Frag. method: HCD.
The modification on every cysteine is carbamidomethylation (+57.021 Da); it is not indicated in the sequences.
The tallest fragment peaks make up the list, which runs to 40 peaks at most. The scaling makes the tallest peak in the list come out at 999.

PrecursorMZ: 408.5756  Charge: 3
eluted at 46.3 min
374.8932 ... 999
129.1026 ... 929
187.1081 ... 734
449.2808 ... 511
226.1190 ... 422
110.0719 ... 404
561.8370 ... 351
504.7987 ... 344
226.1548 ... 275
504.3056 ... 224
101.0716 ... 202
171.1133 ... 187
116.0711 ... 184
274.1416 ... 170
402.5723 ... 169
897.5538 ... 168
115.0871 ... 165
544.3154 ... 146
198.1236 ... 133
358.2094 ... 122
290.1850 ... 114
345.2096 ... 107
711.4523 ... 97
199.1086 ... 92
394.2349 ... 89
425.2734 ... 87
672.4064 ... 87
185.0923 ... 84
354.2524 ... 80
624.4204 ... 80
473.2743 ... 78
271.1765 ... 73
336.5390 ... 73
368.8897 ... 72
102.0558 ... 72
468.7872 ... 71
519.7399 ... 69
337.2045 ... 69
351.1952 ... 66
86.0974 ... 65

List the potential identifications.
TPQPKKAAKSPA
ID confidence: 99%
Close rivals: none

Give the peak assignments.
imm Q at 101.0716, a2 at 171.1133, y2 at 187.1081, b2 at 199.1086, KAA internal at 271.1765, y3 at 274.1416, PKK internal at 354.2524, AAKS internal at 358.2094, y11^3+ at 374.8932, precursor-18^3+ at 402.5723, y9^2+ at 449.2808, y5 at 473.2743, y10-18^2+ at 504.3056, y10-17^2+ at 504.7987, y6 at 544.3154, y11^2+ at 561.8370, PKKAAK internal at 624.4204, y7 at 672.4064, y9 at 897.5538